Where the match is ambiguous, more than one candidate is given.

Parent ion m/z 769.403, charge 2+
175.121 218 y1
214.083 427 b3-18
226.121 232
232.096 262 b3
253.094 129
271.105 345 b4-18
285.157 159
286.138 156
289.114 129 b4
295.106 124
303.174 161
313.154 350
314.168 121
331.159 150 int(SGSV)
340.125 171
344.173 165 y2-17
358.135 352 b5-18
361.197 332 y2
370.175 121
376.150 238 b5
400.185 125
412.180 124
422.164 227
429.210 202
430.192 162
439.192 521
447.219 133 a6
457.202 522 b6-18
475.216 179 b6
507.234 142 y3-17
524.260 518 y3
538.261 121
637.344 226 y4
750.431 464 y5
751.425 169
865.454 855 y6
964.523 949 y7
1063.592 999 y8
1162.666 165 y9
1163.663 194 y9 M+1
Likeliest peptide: GSSGSVVVDLLYWR 99%
Modifications: none | Monoisotopic mass: 1536.7936 Da | Explained intensity: 70% | Cleavages seen: 11 of 13 | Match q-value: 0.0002 | Protein match: Isoform B of Reticulon-4 (RTN4, Q9NQC3-2) | Species: Homo sapiens

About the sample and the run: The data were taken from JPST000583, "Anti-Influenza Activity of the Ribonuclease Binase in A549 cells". Sample: Homo sapiens. Shotgun proteomics of A549 human lung cells infected with influenza A virus (H1N1pdm09) and treated with the ribonuclease binase from Bacillus pumilus. The study aims to identify cellular targets explaining the antiviral effect. The sample: strain: A549 cell line; material: cells. The proteins underwent trypsin digestion. The mass spectrometer was maXis.